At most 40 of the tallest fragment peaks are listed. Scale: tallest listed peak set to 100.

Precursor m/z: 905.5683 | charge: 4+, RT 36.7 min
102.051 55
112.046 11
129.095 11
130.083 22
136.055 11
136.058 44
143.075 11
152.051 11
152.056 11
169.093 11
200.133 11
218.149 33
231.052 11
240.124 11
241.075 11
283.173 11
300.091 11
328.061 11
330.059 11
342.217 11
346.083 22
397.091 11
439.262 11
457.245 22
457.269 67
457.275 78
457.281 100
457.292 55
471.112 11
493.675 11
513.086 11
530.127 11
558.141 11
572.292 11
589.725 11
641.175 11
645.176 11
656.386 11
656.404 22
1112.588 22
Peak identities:
218.149 y2
457.275 y5
656.404 y7
342.217 b4
457.245 b5
First choice: AAAKDDS(+79.97)DDDEEDS(+79.97)DDDDDDEDM(+15.99)EEAKPAAAK
Est. probability: 60%
Next best: something else (confidence 40%)

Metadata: The sample comes from Chlamydomonas reinhardtii. Phosphoproteomics of Chlamydomonas reinhardtii wild type and phototropin mutant cells to find kinases in the phototropin signaling pathway. Cells were dark acclimated and then exposed to blue light. Digestion was done with trypsin. For these measurements the instrument was TripleTOF 5600.